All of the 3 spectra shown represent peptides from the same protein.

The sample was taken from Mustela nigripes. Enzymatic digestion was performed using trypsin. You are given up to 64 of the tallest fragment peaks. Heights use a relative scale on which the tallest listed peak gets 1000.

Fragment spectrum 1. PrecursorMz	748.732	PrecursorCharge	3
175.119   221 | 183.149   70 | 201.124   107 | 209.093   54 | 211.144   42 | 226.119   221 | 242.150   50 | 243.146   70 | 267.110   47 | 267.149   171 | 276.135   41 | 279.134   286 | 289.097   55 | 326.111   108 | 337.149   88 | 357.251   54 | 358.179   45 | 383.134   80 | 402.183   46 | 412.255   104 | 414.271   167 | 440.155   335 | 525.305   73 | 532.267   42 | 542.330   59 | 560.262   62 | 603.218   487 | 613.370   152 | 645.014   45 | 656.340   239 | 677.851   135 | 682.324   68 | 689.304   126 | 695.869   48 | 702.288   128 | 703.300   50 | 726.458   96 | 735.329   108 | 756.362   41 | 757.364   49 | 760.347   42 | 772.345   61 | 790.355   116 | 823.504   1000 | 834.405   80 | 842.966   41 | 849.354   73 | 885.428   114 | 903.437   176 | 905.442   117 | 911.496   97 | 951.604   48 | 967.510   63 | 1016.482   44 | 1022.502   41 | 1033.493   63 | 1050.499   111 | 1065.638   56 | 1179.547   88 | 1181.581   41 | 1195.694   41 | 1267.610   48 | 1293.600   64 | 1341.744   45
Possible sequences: {"FFQHETLFENKPLAQGPLK": "very strong, 99%"}
Annotation: 357.25 is y3, 414.27 is y4, 542.33 is y5, 613.37 is y6, 726.46 is y7, 823.50 is y8, 412.26 is y8(2+), 951.60 is y9, 1065.64 is y10, 1341.74 is y12, 842.97 is y15(2+), 911.50 is y16(2+), 560.26 is b4, 689.30 is b5, 790.36 is b6, 903.44 is b7, 1050.50 is b8, 1179.55 is b9, 1293.60 is b10, 525.31 is y5-17, 772.35 is b6-18, 885.43 is b7-18, 267.15 is a2, 532.27 is a4, 183.15 is internal-PL-28, 211.14 is internal-PL, 243.15 is internal-NK, 267.11 is internal-HE, 276.14 is internal-FQ

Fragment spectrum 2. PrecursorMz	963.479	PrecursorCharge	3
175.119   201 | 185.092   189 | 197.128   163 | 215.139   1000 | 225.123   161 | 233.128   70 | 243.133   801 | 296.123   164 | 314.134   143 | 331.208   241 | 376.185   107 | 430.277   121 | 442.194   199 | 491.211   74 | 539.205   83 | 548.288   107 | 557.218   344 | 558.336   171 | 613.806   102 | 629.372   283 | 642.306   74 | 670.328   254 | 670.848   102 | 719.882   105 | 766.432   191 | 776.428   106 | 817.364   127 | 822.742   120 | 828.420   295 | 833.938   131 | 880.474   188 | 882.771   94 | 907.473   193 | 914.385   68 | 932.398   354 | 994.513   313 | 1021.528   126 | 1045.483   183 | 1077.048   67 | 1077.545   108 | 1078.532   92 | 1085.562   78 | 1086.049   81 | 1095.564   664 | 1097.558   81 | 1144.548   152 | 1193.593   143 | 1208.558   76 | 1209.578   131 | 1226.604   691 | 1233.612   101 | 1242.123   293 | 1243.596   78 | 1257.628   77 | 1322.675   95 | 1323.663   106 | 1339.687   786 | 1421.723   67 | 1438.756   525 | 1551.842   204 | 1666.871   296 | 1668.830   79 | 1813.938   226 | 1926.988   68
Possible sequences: {"ELYPSEQDLFDIVLMTNNHAQVGVR": "very strong, 99%"}
Annotation: 175.12 is y1, 331.21 is y3, 430.28 is y4, 558.34 is y5, 629.37 is y6, 766.43 is y7, 880.47 is y8, 994.51 is y9, 1095.56 is y10, 548.29 is y10(2+), 1226.60 is y11, 613.81 is y11(2+), 1339.69 is y12, 1438.76 is y13, 719.88 is y13(2+), 1551.84 is y14, 776.43 is y14(2+), 1666.87 is y15, 833.94 is y15(2+), 1813.94 is y16, 907.47 is y16(2+), 1021.53 is y18(2+), 1085.56 is y19(2+), 1193.59 is y21(2+), 1242.12 is y22(2+), 828.42 is y22(3+), 1323.66 is y23(2+), 882.77 is y23(3+), 243.13 is b2, 1077.55 is y10-18, 1078.53 is y10-17, 1209.58 is y11-17, 1421.72 is y13-17, 1077.05 is y19-17(2+), 1233.61 is y22-17(2+), 225.12 is b2-18, 215.14 is a2, 185.09 is internal-PS, 296.12 is internal-PSE-18, 314.13 is internal-PSE, 376.19 is internal-DLF, 442.19 is internal-PSEQ, 491.21 is internal-DLFD, 557.22 is internal-PSEQD

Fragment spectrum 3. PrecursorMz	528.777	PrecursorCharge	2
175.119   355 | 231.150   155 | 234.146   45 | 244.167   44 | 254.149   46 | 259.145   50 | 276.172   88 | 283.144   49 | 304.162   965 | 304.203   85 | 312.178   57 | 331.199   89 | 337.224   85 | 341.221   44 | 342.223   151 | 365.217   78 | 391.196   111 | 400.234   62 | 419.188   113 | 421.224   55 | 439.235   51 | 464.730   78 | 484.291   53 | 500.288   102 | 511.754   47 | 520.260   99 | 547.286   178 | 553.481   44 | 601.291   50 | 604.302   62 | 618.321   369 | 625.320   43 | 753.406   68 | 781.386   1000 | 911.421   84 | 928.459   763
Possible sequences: {"KFYAKDER": "very strong, 99%"}
Annotation: 175.12 is y1, 304.16 is y2, 419.19 is y3, 547.29 is y4, 618.32 is y5, 781.39 is y6, 391.20 is y6(2+), 928.46 is y7, 464.73 is y7(2+), 276.17 is b2, 439.24 is b3, 601.29 is y5-17, 911.42 is y7-17, 259.15 is b2-17, 421.22 is b3-18, 520.26 is precursor-17(2+)

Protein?
5'-nucleotidase, cytosolic IB (NT5C1B, M3YQF0, Mustela putorius).

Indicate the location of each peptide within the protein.
ELYPSEQDLFDIVLMTNNHAQVGVR (388-412), FFQHETLFENKPLAQGPLK (509-527), KFYAKDER (539-546).

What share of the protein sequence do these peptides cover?
Residues covered: 52; residues in the protein: 633; coverage: 8%.